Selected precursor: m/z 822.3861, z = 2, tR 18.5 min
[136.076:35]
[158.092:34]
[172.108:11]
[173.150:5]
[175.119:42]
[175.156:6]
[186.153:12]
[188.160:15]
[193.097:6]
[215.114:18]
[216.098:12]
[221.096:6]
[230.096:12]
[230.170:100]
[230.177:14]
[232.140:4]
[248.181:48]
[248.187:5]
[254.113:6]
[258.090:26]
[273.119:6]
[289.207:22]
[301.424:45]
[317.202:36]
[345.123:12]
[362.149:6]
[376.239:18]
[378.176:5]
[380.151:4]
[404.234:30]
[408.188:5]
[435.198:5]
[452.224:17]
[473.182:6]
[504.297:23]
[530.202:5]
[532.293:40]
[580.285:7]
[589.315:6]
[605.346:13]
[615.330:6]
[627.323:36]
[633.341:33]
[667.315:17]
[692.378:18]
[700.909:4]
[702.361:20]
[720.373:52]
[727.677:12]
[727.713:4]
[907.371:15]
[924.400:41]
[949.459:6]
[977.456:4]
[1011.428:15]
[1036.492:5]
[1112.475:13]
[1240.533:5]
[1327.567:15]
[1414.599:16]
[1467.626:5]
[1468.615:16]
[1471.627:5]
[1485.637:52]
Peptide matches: {"(+229.16)-SSQTSPC(+57.02)SQGYGR": "99%"}
Elemental formula: C63[13C]4H107N20[15N]O25S; Calculated monoisotopic mass: 1642.7572 Da; Error: +0.3 ppm; Share of listed intensity explained: 69%; Organism: Mus musculus; Precursor neutral mass: 1642.758 Da; Stretches of unproven order: P6-C7, G10-Y11
Ion assignments:
mz,ion
175.119,y1
232.140,y2
452.224,y4
580.285,y5
667.315,y6
924.400,y8
1011.428,y9
1112.475,y10
1240.533,y11
1327.567,y12
317.202,b1
404.234,b2
532.293,b3
633.341,b4
720.373,b5
977.456,b7
158.092,y1-17
215.114,y2-17
378.176,y3-17
435.198,y4-17
907.371,y8-17
615.330,b4-18
702.361,b5-18
289.207,a1
376.239,a2
504.297,a3
605.346,a4
692.378,a5
949.459,a7
216.098,int(SQ)
230.096,int(PC(+57.02)-28)
258.090,int(PC(+57.02))
273.119,int(SQG)
345.123,int(SPC(+57.02))
473.182,int(PC(+57.02)SQ)
530.202,int(PC(+57.02)SQG)
136.076,imm(Y)
230.170,tag ion

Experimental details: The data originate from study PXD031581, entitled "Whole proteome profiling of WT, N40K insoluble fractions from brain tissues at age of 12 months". Organism of origin: Mus musculus. The sample: run type: fraction series; material: hippocampus; time: 12 months of age; extract: RIPA-insoluble fraction (8 M urea, 2% SDS); tmt mix: wild type and N40K transgenic; fraction: 25. The proteins had been digested by trypsin. Note that the data were acquired on Q Exactive HF with HCD fragmentation.